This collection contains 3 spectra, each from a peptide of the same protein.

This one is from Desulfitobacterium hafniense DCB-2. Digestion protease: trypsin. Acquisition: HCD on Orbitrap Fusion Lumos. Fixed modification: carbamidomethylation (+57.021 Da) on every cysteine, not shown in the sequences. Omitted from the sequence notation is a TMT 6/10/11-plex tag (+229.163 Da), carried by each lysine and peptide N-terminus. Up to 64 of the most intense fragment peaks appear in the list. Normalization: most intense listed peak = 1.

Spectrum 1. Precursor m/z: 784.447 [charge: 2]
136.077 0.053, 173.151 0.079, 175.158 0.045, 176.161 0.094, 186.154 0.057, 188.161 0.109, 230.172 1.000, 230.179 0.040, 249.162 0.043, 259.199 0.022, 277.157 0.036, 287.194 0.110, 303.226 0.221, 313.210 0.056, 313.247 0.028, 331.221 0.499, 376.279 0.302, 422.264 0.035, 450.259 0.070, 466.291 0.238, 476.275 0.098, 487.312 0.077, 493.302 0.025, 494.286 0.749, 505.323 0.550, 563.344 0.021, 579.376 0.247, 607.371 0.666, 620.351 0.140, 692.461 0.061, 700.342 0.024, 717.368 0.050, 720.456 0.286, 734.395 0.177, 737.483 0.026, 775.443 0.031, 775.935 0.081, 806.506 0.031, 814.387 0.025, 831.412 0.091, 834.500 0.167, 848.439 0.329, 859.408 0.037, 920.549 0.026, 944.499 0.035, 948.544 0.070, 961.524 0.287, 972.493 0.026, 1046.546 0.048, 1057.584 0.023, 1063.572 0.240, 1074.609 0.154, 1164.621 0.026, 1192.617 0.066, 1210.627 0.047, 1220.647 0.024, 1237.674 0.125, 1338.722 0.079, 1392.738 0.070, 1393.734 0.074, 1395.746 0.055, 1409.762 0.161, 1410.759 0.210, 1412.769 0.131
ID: TYLLNNDEK
Match probability: 99%
Alternatives: n/a
Assignments:
136.077 0.053 = immonium Y, 173.151 0.079 = ?, 175.158 0.045 = ?, 176.161 0.094 = ?, 186.154 0.057 = ?, 188.161 0.109 = ?, 230.172 1.000 = whole tag, 230.179 0.040 = ?, 249.162 0.043 = internal-YL-28, 259.199 0.022 = ?, 277.157 0.036 = internal-YL, 287.194 0.110 = ?, 303.226 0.221 = a1, 313.210 0.056 = ?, 313.247 0.028 = ?, 331.221 0.499 = b1, 376.279 0.302 = y1, 422.264 0.035 = ?, 450.259 0.070 = ?, 466.291 0.238 = a2, 476.275 0.098 = b2-18, 487.312 0.077 = y2-18, 493.302 0.025 = ?, 494.286 0.749 = b2, 505.323 0.550 = y2, 563.344 0.021 = ?, 579.376 0.247 = a3, 607.371 0.666 = b3, 620.351 0.140 = y3, 692.461 0.061 = a4, 700.342 0.024 = ?, 717.368 0.050 = y4-17, 720.456 0.286 = b4, 734.395 0.177 = y4, 737.483 0.026 = ?, 775.443 0.031 = precursor-18(2+), 775.935 0.081 = precursor-17(2+), 806.506 0.031 = a5, 814.387 0.025 = ?, 831.412 0.091 = y5-17, 834.500 0.167 = b5, 848.439 0.329 = y5, 859.408 0.037 = ?, 920.549 0.026 = a6, 944.499 0.035 = y6-17, 948.544 0.070 = b6, 961.524 0.287 = y6, 972.493 0.026 = ?, 1046.546 0.048 = b7-17, 1057.584 0.023 = y7-17, 1063.572 0.240 = b7, 1074.609 0.154 = y7, 1164.621 0.026 = a8, 1192.617 0.066 = b8, 1210.627 0.047 = ?, 1220.647 0.024 = y8-17, 1237.674 0.125 = y8, 1338.722 0.079 = ?, 1392.738 0.070 = ?, 1393.734 0.074 = ?, 1395.746 0.055 = ?, 1409.762 0.161 = ?, 1410.759 0.210 = ?, 1412.769 0.131 = ?

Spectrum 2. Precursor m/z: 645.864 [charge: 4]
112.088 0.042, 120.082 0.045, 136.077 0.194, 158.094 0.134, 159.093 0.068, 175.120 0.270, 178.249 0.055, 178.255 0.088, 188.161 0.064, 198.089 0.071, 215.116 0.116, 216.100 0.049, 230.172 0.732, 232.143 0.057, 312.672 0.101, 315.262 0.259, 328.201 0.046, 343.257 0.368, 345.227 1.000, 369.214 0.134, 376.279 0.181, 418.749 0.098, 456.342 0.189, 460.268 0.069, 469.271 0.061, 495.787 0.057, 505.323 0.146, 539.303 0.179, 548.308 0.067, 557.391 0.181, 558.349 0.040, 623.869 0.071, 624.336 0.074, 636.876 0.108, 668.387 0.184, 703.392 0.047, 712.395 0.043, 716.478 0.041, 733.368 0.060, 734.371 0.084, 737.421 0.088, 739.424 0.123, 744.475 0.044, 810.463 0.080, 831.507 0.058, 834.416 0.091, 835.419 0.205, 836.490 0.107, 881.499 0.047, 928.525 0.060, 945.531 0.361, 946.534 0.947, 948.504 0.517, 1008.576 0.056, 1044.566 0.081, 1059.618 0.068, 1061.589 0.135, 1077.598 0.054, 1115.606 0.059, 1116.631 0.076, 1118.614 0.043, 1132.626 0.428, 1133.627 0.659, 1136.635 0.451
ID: HEQLVTASINTIYAAAYEK
Match probability: 99%
Alternatives: n/a
Assignments:
112.088 0.042 = ?, 120.082 0.045 = ?, 136.077 0.194 = immonium Y, 158.094 0.134 = ?, 159.093 0.068 = ?, 175.120 0.270 = ?, 178.249 0.055 = ?, 178.255 0.088 = ?, 188.161 0.064 = ?, 198.089 0.071 = ?, 215.116 0.116 = ?, 216.100 0.049 = ?, 230.172 0.732 = whole tag, 232.143 0.057 = ?, 312.672 0.101 = b3(2+), 315.262 0.259 = ?, 328.201 0.046 = ?, 343.257 0.368 = ?, 345.227 1.000 = ?, 369.214 0.134 = b4(2+), 376.279 0.181 = y1, 418.749 0.098 = b5(2+), 456.342 0.189 = ?, 460.268 0.069 = b6-18(2+), 469.271 0.061 = b6(2+), 495.787 0.057 = b7-18(2+), 505.323 0.146 = y2, 539.303 0.179 = b8-18(2+), 548.308 0.067 = b8(2+), 557.391 0.181 = ?, 558.349 0.040 = ?, 623.869 0.071 = ?, 624.336 0.074 = b3, 636.876 0.108 = ?, 668.387 0.184 = y3, 703.392 0.047 = b11-18(2+), 712.395 0.043 = b11(2+), 716.478 0.041 = ?, 733.368 0.060 = ?, 734.371 0.084 = ?, 737.421 0.088 = b4, 739.424 0.123 = y4, 744.475 0.044 = ?, 810.463 0.080 = y5, 831.507 0.058 = ?, 834.416 0.091 = ?, 835.419 0.205 = ?, 836.490 0.107 = b5, 881.499 0.047 = y6, 928.525 0.060 = ?, 945.531 0.361 = ?, 946.534 0.947 = ?, 948.504 0.517 = ?, 1008.576 0.056 = b7, 1044.566 0.081 = y7, 1059.618 0.068 = ?, 1061.589 0.135 = ?, 1077.598 0.054 = b8-18, 1115.606 0.059 = ?, 1116.631 0.076 = ?, 1118.614 0.043 = ?, 1132.626 0.428 = ?, 1133.627 0.659 = ?, 1136.635 0.451 = ?
Another precursor seems to contribute: ILTWSDLGR/2 at m/z 645.38, with y1 175.120, y2 232.143, y3 345.227, b2 456.342, b3 557.391, y6 733.368, y7 834.416, b6 945.531

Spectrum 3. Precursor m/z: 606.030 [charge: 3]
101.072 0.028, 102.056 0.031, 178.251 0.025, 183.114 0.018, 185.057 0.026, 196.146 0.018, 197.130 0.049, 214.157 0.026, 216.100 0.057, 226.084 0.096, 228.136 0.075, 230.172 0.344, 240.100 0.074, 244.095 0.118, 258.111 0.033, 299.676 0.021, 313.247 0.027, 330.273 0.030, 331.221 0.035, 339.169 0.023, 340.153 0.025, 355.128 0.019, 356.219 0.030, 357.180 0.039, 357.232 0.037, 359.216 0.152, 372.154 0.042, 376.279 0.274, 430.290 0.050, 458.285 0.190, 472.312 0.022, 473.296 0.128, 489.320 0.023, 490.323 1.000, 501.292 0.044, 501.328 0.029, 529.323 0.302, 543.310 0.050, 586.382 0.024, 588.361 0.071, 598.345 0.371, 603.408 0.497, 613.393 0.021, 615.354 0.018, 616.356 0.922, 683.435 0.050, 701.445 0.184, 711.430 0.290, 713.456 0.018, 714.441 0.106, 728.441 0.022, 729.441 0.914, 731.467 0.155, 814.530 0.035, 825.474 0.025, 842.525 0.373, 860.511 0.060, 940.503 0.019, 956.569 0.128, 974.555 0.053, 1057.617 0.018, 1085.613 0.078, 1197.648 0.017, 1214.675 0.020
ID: EVASLLNEQINK
Match probability: 99%
Alternatives: n/a
Assignments:
101.072 0.028 = immonium Q, 102.056 0.031 = immonium E, 178.251 0.025 = ?, 183.114 0.018 = ?, 185.057 0.026 = ?, 196.146 0.018 = ?, 197.130 0.049 = ?, 214.157 0.026 = ?, 216.100 0.057 = internal-NE-28, 226.084 0.096 = internal-NE-18, 228.136 0.075 = internal-LN, 230.172 0.344 = whole tag, 240.100 0.074 = internal-EQ-18, 244.095 0.118 = internal-NE, 258.111 0.033 = internal-EQ, 299.676 0.021 = ?, 313.247 0.027 = ?, 330.273 0.030 = ?, 331.221 0.035 = a1, 339.169 0.023 = internal-LNE-18, 340.153 0.025 = ?, 355.128 0.019 = ?, 356.219 0.030 = ?, 357.180 0.039 = internal-LNE, 357.232 0.037 = ?, 359.216 0.152 = b1, 372.154 0.042 = internal-NEQ, 376.279 0.274 = y1, 430.290 0.050 = a2, 458.285 0.190 = b2, 472.312 0.022 = y2-18, 473.296 0.128 = y2-17, 489.320 0.023 = ?, 490.323 1.000 = y2, 501.292 0.044 = ?, 501.328 0.029 = a3, 529.323 0.302 = b3, 543.310 0.050 = ?, 586.382 0.024 = y3-17, 588.361 0.071 = a4, 598.345 0.371 = b4-18, 603.408 0.497 = y3, 613.393 0.021 = ?, 615.354 0.018 = ?, 616.356 0.922 = b4, 683.435 0.050 = ?, 701.445 0.184 = a5, 711.430 0.290 = b5-18, 713.456 0.018 = y4-18, 714.441 0.106 = y4-17, 728.441 0.022 = ?, 729.441 0.914 = b5, 731.467 0.155 = y4, 814.530 0.035 = a6, 825.474 0.025 = ?, 842.525 0.373 = b6, 860.511 0.060 = y5, 940.503 0.019 = ?, 956.569 0.128 = b7, 974.555 0.053 = y6, 1057.617 0.018 = a8, 1085.613 0.078 = b8, 1197.648 0.017 = ?, 1214.675 0.020 = ?

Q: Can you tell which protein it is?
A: Ferritin (Dhaf_2260, B8FST0).

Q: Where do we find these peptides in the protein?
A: EVASLLNEQINK (5-16), TYLLNNDEK (59-67), HEQLVTASINTIYAAAYEK (93-111).

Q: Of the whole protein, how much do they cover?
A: The protein has 170 residues and they cover 40 of them (24%).